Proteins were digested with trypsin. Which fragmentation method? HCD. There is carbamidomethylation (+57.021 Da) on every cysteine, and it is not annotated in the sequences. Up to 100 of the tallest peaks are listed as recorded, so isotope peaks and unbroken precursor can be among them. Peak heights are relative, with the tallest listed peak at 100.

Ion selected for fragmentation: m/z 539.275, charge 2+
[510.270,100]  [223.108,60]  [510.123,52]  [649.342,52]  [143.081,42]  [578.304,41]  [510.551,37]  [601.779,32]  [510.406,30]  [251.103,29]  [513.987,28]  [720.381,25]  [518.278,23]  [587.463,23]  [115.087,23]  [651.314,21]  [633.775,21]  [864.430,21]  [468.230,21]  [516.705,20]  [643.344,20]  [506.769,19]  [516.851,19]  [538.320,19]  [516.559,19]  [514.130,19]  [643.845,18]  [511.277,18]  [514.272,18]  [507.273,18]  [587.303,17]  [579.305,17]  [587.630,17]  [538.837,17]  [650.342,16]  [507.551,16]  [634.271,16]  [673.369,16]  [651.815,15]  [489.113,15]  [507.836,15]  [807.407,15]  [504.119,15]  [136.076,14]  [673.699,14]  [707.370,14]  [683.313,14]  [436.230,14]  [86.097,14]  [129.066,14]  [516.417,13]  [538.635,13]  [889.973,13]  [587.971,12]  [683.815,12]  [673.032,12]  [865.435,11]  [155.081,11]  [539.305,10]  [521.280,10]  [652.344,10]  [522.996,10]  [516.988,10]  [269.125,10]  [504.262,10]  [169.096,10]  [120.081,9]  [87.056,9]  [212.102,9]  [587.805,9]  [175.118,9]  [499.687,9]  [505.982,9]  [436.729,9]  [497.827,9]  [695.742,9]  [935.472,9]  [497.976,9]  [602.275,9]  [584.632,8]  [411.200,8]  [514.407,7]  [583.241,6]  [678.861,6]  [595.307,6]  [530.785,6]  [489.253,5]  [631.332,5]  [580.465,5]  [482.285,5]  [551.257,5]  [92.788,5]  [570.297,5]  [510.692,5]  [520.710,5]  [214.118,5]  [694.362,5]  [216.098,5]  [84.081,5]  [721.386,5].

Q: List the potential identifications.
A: AAAGSAAGGFQR[Methyl] (prob. 0.99)

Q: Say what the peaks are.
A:
a2	115.09
imm F	120.08
b2	143.08
b3	214.12
AGS internal	216.10
b6-H2O	411.20
y10++	468.23
y4-NH3	504.26
y4	521.28
y5	578.30
y5 13C	579.31
y6	649.34
y6 13C	650.34
y7	720.38
y7 13C	721.39
y8	807.41
y9	864.43
y9 13C	865.44
y10	935.47

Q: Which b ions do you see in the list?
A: b2 and b3.

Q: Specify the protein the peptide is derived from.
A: AT-rich interactive domain-containing protein 1B (ARID1B, Q8NFD5), residues 476 to 487.

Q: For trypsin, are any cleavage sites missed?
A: No missed sites.

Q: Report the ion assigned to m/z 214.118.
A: Ion: b3. m/z: 214.118. Corresponds to the first 3 residues (AAA), charge 1+.